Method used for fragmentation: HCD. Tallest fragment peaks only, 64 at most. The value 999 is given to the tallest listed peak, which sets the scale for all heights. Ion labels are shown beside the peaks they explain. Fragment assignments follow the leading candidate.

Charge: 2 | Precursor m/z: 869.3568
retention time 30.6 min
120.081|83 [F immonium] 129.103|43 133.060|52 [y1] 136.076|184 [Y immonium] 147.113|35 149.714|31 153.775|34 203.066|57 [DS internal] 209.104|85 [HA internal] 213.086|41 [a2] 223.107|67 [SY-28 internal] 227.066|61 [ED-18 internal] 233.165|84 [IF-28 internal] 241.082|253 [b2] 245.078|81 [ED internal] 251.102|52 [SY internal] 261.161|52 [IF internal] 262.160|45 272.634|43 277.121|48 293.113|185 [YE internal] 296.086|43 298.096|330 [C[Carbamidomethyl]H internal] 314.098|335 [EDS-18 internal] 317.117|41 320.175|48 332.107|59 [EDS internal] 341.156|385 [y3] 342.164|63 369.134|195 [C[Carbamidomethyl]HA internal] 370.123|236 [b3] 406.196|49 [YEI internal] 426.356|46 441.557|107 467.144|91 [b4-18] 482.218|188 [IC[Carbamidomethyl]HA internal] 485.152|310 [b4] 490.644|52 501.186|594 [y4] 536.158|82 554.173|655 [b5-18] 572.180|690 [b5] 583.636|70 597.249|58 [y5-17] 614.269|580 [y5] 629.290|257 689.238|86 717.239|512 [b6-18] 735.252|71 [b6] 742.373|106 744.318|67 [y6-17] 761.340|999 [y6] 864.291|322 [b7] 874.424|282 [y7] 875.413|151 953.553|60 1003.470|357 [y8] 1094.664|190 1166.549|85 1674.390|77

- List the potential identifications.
  [Gln->pyro-Glu]-QEEDSYEIFIC[Carbamidomethyl]HAN [0.99]

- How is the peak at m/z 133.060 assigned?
  The ion y1 gives the peak at m/z 133.060; it corresponds to the last residue (N), charge 1+.

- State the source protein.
  Serine/threonine-protein phosphatase PGAM5, mitochondrial (PGAM5, Q96HS1), residues 219 to 232.

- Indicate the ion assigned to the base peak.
  m/z 761.340 is assigned as y6, that is, the last 6 residues (FICHAN), charge 1+.

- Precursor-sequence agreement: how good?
  Theoretical m/z 869.3567; mass error +0.1 ppm.